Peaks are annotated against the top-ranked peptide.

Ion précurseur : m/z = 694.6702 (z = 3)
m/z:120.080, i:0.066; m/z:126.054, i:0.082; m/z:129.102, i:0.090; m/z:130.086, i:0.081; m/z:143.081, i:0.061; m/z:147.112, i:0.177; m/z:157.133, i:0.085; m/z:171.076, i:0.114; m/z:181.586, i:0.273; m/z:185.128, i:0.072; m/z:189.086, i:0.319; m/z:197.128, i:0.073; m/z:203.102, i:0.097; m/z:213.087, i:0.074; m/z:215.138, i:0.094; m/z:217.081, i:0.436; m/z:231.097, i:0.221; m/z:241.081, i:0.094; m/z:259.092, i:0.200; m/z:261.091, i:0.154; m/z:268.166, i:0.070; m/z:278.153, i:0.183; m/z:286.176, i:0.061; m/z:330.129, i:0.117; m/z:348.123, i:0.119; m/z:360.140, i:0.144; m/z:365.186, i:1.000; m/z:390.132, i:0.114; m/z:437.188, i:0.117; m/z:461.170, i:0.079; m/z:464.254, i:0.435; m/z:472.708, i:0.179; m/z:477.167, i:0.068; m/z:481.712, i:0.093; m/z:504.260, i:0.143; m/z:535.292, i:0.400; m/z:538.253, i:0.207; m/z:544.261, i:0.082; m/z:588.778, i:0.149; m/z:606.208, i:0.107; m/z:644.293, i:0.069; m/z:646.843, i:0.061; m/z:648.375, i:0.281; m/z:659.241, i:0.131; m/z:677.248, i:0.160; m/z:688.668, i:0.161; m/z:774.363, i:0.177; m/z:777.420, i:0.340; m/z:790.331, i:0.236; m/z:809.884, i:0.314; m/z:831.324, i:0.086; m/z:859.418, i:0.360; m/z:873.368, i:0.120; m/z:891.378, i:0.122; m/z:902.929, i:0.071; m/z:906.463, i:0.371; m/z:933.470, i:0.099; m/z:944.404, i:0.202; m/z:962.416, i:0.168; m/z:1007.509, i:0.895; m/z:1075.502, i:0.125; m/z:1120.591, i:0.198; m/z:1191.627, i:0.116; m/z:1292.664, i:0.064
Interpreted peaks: {"129.102": "y1-H2O", "130.086": "y1-NH3", "147.112": "y1", "157.133": "internal AL-CO", "185.128": "internal AL", "189.086": "a2", "197.128": "internal LT-H2O", "203.102": "internal TE-CO", "213.087": "internal TE-H2O", "215.138": "internal LT", "217.081": "b2", "231.097": "internal TE", "241.081": "internal EE-H2O", "259.092": "internal EE", "261.091": "internal EM", "268.166": "internal ALT-H2O", "278.153": "y2", "286.176": "internal ALT", "330.129": "internal EEA", "348.123": "b3", "360.140": "internal TEE", "365.186": "y3", "390.132": "internal EME", "461.170": "internal MEEA", "464.254": "y4", "477.167": "b4", "504.260": "y9++", "535.292": "y5", "606.208": "b5", "646.843": "y12++", "648.375": "y6", "659.241": "b6-H2O", "677.248": "b6", "688.668": "p-H2O+++", "777.420": "y7", "790.331": "b7", "873.368": "b8-H2O", "891.378": "b8", "906.463": "y8", "933.470": "y17++", "944.404": "b9-H2O", "962.416": "b9", "1007.509": "y9", "1075.502": "b10", "1120.591": "y10", "1191.627": "y11", "1292.664": "y12"}
Proposed peptide: SEMEEALTAITEELAVSMK
Probability correct: 0.99
Modified residues: none
Error: -1.0 ppm
Explained intensity: 79%
Bonds covered: 17 of 18
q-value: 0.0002
Source protein: Neurofilament medium polypeptide (NEFM, P07197)
Observed mass: 2080.989 Da

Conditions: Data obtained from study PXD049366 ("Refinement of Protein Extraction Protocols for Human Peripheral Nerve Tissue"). Sample organism: Homo sapiens. Sample details: material: sural nerve tissue, fresh frozen; extract: 8 M urea, Bioruptor sonication. The enzyme used for digestion was trypsin. How were the spectra acquired? On Orbitrap Eclipse, using HCD.